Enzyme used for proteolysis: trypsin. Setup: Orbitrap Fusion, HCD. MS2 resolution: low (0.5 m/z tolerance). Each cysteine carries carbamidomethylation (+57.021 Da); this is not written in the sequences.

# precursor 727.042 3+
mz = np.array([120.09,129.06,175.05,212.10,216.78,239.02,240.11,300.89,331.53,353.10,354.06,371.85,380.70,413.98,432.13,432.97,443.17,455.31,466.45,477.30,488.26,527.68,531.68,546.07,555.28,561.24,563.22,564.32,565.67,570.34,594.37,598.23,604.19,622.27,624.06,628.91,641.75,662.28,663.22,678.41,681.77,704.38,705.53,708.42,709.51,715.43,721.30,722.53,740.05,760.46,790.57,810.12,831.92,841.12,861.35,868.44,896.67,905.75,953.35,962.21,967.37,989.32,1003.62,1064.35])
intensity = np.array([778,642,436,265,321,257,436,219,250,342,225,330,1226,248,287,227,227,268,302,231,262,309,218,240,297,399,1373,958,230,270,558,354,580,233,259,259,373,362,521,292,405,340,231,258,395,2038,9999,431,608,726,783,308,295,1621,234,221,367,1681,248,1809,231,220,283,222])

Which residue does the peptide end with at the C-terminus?
Residue: arginine (R).

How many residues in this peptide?
18 residues in total.

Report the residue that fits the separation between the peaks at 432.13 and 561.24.
The match is glutamate (E): gap 129.11, residue mass 129.04.

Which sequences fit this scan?
QQIETTYKAQLDQAETRR - near certain

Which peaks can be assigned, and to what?
175.05: y1, 239.02: b2-H2O, 353.10: b3-NH3, 380.70: y6²⁺, 432.13: y3, 561.24: y4, 594.37: y10²⁺, 721.30: precursor-H2O³⁺, 740.05: y12²⁺, 760.46: y6, 790.57: y13²⁺, 841.12: y14²⁺, 905.75: y15²⁺, 962.21: y16²⁺

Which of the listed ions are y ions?
y1, y3, y4, y6, y10, y12, y13, y14, y15 and y16.

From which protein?
Outer membrane family protein (NS258_15275, A0A147J5C9, Sphingomonas sanguinis), residues 51 to 68; it is shared, with other genes numbering 2.

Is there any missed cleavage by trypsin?
Missed after K8 and R17; count 2.

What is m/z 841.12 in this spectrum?
Ion: y14²⁺. m/z: 841.12. Corresponds to the last 14 residues (TTYKAQLDQAETRR), charge 2+.